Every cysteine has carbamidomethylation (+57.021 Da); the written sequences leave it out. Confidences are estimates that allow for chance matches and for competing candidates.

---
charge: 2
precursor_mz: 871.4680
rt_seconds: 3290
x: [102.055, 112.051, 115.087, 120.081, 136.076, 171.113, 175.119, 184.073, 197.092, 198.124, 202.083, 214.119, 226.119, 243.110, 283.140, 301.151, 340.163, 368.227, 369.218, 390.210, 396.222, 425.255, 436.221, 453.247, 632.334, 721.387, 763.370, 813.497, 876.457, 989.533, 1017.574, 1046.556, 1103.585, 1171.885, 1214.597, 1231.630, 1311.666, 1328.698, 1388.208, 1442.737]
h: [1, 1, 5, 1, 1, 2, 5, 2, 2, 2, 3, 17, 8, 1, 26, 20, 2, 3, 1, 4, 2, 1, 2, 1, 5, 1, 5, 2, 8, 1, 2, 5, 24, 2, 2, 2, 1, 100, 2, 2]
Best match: VNSLPQGGILMLENTR (very strong, 99%)
Formula: C74H128N22O24S; Calculated mass: 1740.9193 Da; Precursor error: +1.3 ppm; Bonds covered: 12 of 15; Measured neutral mass: 1740.921 Da; Stretches of unproven order: V1-N2, L12-E13, N14-T15
Fragment annotation:
mz,ion
175.12,y1
390.21,y3
632.33,y5
763.37,y6
876.46,y7
989.53,y8
1046.56,y9
1103.59,y10
1231.63,y11
1328.70,y12
721.39,y13^2
214.12,b2
301.15,b3
1214.60,y11-NH3
1311.67,y12-NH3
197.09,b2-NH3
283.14,b3-H2O
396.22,b4-H2O
171.11,int GI
184.07,int NS-H2O
198.12,int PQ-CO
202.08,int NS
226.12,int PQ
340.16,int PQGG
453.25,int PQGGI
102.06,E immonium

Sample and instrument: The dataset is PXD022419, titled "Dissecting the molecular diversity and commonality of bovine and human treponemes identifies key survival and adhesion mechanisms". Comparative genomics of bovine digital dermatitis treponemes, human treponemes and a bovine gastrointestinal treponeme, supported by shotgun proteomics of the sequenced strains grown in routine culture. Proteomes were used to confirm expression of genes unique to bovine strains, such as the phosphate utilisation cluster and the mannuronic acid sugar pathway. Conditions of this sample: organism: Treponema pedis; material: cell pellet. Proteolysis was carried out with trypsin. Instrument = Q Exactive.